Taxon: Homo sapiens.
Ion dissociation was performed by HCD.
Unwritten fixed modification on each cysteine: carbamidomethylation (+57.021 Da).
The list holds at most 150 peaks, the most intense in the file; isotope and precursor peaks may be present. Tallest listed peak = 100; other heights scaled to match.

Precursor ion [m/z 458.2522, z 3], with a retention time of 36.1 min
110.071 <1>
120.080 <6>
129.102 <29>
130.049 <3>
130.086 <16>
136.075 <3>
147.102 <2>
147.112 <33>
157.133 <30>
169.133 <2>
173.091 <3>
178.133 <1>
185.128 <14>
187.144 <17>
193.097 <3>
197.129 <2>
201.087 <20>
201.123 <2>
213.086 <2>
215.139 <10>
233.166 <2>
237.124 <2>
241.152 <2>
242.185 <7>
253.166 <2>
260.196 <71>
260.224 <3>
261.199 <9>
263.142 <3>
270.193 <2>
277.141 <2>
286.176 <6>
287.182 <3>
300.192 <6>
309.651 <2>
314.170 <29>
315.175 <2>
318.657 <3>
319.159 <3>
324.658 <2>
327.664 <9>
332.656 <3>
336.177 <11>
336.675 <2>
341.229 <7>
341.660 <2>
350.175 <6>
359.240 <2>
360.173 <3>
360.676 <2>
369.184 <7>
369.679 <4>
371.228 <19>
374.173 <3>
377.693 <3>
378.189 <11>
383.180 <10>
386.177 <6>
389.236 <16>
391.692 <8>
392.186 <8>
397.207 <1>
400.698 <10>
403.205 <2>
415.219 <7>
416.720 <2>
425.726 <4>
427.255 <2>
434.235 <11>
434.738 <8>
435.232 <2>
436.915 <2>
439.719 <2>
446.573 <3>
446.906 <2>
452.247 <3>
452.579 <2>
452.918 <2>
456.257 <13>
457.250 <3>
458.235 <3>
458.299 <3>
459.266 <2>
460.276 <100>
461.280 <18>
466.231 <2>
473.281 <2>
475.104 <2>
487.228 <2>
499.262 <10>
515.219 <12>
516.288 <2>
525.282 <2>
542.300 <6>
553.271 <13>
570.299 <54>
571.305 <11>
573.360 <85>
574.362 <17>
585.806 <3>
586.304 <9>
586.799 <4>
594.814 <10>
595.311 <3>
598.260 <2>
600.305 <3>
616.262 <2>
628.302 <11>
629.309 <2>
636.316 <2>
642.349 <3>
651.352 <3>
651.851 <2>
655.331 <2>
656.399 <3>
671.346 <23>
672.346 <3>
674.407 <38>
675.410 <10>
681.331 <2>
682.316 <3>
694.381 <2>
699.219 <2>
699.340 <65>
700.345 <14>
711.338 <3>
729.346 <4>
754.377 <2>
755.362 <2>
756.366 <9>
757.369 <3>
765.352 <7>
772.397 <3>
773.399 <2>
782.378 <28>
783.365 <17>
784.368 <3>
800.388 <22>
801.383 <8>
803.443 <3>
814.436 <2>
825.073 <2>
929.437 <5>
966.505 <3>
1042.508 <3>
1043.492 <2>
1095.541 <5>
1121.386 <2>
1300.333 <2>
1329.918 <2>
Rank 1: ALRDNETLAELK (confident, 99%)
Elemental formula: C58H101N17O21
Backbone bonds with an ion: 11 of 11
Source protein: Tropomodulin-3 (TMOD3, Q9NYL9)
Location: 278-289
Taxon: Homo sapiens
Order not shown by the fragments: none
Assigned peaks:
460.28 y4
573.36 y5
260.20 y2
699.34 b6
570.30 b5
674.41 y6
147.11 y1
157.13 a2
129.10 y1-H2O
314.17 LAE internal
782.38 b7-H2O
671.35 a6
800.39 b7
201.09 AE internal
371.23 y3-H2O
461.28 y4 M+1
187.14 TL-CO internal
574.36 y5 M+1
783.37 b7-NH3
389.24 y3
130.09 y1-NH3
700.35 b6 M+1
185.13 b2
456.26 b4
553.27 b5-NH3
515.22 RDNE internal
571.31 b5 M+1
594.81 y10++
675.41 y6 M+1
215.14 TL internal
499.26 LRDN internal
400.70 b7++
586.30 y10-NH3++
261.20 y2 M+1
392.19 b7-NH3++
391.69 b7-H2O++
242.19 y2-H2O
341.23 b3
415.22 ETLA internal
386.18 RDN internal
350.18 b6++
542.30 a5
286.18 TLA internal
1095.54 b10-H2O
672.35 a6 M+1
656.40 y6-H2O
595.31 y10++ M+1
772.40 a7
642.35 y11-H2O++
682.32 b6-NH3
966.51 b9-H2O
585.81 y10-H2O++
784.37 b7-NH3 M+1
173.09 AE-CO internal
452.25 prec-H2O+++
651.35 y11++
803.44 y7
651.85 y11++ M+1
315.18 LAE internal M+1
681.33 b6-H2O
452.92 prec-H2O+++ M+2
452.58 prec-H2O+++ M+1
773.40 a7 M+1
277.14 b5-NH3++
427.26 LAEL internal
341.66 b6-NH3++
270.19 LR internal
197.13 TL-H2O internal